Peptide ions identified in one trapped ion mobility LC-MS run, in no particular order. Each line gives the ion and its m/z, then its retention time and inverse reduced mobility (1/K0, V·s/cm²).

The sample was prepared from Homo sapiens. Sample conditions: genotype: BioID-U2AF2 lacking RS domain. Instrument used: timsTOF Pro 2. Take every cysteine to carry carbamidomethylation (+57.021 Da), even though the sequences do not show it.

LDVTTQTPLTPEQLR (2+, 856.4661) RT 69.0 min; 1/K0 = 1.083
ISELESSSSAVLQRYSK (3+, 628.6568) RT 69.9 min; 1/K0 = 0.924
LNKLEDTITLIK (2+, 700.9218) RT 65.4 min; 1/K0 = 1.039
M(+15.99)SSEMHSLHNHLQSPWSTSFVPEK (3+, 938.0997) RT 57.2 min; 1/K0 = 1.066
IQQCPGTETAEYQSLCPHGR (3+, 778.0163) RT 47.6 min; 1/K0 = 0.999
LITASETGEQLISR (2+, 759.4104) RT 59.9 min; 1/K0 = 1.059
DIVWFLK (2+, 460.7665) RT 88.2 min; 1/K0 = 0.807
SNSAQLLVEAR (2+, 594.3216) RT 48.6 min; 1/K0 = 0.931
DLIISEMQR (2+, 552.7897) RT 63.4 min; 1/K0 = 0.899
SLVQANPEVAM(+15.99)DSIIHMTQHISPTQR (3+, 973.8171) RT 75.3 min; 1/K0 = 1.122
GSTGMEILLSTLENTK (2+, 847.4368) RT 94.1 min; 1/K0 = 1.086
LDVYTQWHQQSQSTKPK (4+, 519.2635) RT 42.8 min; 1/K0 = 0.829
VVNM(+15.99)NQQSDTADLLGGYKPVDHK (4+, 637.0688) RT 53.2 min; 1/K0 = 0.901
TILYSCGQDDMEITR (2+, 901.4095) RT 62.1 min; 1/K0 = 1.124
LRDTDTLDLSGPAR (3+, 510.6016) RT 49.0 min; 1/K0 = 0.844
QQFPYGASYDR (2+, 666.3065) RT 49.6 min; 1/K0 = 0.988
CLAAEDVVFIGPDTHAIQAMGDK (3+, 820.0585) RT 81.1 min; 1/K0 = 0.980
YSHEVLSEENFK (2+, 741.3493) RT 43.8 min; 1/K0 = 1.025
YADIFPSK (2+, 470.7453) RT 54.0 min; 1/K0 = 0.837
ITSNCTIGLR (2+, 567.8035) RT 42.9 min; 1/K0 = 0.923
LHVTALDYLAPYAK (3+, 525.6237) RT 76.0 min; 1/K0 = 0.811
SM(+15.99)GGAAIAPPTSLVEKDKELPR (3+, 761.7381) RT 58.2 min; 1/K0 = 1.045
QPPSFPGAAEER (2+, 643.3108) RT 45.0 min; 1/K0 = 0.996
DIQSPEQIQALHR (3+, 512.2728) RT 52.3 min; 1/K0 = 0.827
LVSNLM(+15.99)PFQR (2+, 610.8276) RT 58.4 min; 1/K0 = 0.931
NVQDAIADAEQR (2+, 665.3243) RT 50.2 min; 1/K0 = 0.990
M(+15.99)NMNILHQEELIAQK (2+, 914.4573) RT 58.1 min; 1/K0 = 1.199
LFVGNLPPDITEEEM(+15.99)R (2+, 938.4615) RT 76.5 min; 1/K0 = 1.147
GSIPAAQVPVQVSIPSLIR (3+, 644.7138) RT 90.7 min; 1/K0 = 0.955
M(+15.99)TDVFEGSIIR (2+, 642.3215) RT 63.8 min; 1/K0 = 0.959
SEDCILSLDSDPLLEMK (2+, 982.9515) RT 94.1 min; 1/K0 = 1.150
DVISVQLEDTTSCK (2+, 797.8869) RT 63.4 min; 1/K0 = 1.066
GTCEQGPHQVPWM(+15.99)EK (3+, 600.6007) RT 38.7 min; 1/K0 = 0.871
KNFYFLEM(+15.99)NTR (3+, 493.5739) RT 55.1 min; 1/K0 = 0.811
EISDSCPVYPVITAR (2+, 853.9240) RT 65.8 min; 1/K0 = 1.086
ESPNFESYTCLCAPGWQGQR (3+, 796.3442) RT 75.6 min; 1/K0 = 0.962
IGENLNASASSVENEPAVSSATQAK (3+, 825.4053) RT 58.6 min; 1/K0 = 1.004
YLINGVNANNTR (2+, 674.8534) RT 47.6 min; 1/K0 = 0.989
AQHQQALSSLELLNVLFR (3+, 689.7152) RT 98.8 min; 1/K0 = 0.896
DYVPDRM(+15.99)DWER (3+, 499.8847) RT 48.8 min; 1/K0 = 0.778
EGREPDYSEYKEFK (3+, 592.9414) RT 41.1 min; 1/K0 = 0.918
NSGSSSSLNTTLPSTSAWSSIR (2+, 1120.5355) RT 72.3 min; 1/K0 = 1.241
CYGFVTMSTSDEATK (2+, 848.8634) RT 59.4 min; 1/K0 = 1.074
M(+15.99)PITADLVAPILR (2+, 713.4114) RT 83.9 min; 1/K0 = 1.009
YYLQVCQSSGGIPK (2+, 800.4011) RT 59.1 min; 1/K0 = 1.084
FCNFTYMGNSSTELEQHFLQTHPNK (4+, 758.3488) RT 74.7 min; 1/K0 = 0.985
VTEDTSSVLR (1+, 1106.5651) RT 38.7 min; 1/K0 = 1.422
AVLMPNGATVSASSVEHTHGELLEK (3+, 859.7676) RT 61.7 min; 1/K0 = 1.095
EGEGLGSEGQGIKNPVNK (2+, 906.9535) RT 42.1 min; 1/K0 = 1.114
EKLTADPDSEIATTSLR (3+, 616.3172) RT 56.2 min; 1/K0 = 0.863
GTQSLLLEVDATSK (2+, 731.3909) RT 66.7 min; 1/K0 = 1.028